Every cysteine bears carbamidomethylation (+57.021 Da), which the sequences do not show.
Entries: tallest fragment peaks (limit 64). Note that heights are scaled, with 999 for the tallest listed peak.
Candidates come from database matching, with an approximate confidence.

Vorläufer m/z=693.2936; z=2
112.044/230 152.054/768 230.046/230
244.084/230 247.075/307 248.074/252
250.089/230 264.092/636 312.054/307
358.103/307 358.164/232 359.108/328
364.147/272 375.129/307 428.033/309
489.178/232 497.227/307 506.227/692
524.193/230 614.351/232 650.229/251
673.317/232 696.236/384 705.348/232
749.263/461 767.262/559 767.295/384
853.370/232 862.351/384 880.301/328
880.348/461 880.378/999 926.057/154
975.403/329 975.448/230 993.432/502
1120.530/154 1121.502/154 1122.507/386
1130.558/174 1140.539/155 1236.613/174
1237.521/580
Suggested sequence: CSEFGDAIIENM
ID confidence: 90%
Other candidates: -
Formula: C57H88N14O22S2 | Calculated mass: 1384.5639 Da | Error: +6.3 ppm | Explained intensity: 29% | Backbone bonds with an ion: 4 of 11 | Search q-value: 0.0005 | Neutral mass: 1384.573 Da | Order not shown by the fragments: C1-D6, E10-M12
Ion assignments: 247.075 is y2-NH3; 364.147 is int(SEF); 375.129 is y3-H2O; 506.227 is y4; 673.317 is y6-NH3; 696.236 is b6; 749.263 is b7-H2O; 767.262 is b7; 880.348 is b8; 993.432 is b9

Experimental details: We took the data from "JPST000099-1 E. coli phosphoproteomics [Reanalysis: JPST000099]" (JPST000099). Source organism: Escherichia coli. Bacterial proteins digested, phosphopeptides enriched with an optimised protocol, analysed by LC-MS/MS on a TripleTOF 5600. Experimental condition: extract: phosphopeptide enrichment. Proteins were subjected to digestion with trypsin. The mass spectrometer was TripleTOF 5600.